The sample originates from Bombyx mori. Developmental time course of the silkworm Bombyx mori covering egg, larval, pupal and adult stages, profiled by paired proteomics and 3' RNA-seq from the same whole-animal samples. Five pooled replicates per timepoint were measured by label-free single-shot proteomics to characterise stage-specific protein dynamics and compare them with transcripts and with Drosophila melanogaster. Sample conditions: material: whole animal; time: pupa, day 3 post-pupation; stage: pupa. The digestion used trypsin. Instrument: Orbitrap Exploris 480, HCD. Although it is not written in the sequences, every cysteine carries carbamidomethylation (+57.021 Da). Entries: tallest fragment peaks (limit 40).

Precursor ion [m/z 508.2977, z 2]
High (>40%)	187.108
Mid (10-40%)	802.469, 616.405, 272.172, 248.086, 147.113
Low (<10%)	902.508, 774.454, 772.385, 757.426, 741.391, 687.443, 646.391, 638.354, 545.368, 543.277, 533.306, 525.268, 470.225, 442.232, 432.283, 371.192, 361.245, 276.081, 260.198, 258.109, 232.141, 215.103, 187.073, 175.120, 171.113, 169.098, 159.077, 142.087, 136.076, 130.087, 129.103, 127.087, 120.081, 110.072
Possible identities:
- LGAQLSLTGR (confidence 90%)
PTMs: none; Elemental formula: C43H78N14O14; Monoisotopic mass: 1014.5822 Da; Precursor mass error: -1.3 ppm; Explained intensity: 12%; Backbone bonds with an ion: 7 of 9; Neutral mass: 1014.581 Da
Peak identities: y6 = 646.391 | y5 = 533.306 | y1 = 175.120 | b2 = 171.113 | y9 = 902.508 | y2 = 232.141 | y7-NH3 = 757.426 | y7 = 774.454